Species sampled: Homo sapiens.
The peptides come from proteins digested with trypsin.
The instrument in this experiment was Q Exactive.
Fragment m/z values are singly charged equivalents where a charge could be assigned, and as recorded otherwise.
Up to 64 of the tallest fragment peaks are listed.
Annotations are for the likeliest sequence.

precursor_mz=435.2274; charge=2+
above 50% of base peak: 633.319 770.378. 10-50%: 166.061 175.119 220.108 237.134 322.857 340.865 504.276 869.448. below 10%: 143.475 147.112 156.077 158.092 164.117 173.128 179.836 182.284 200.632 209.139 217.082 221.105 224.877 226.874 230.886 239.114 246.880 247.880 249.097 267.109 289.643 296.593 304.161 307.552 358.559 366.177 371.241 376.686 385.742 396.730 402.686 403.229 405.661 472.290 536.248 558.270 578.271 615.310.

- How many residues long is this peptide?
  It has 7 residues.

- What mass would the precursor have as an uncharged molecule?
  868.440 Da, i.e. (m/z − 1.00728) × 2.

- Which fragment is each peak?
  175.119: y1 +R
304.161: y2 +E
403.229: y3 +V
504.276: y4 +T
633.319: y5 +E
770.378: y6 +H
237.134: b2 +VH
366.177: b3 +E
158.092: y1-NH3
615.310: y5-H2O
376.686: y6-H2O++
209.139: a2
869.448: parent
239.114: internal HE-CO
249.097: internal HE-H2O
267.109: internal HE

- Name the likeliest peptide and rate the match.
  VHETVER
Probability correct: 0.99

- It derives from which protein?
  Integrator complex subunit 11 (INTS11, Q5TA45), residues 225 to 231.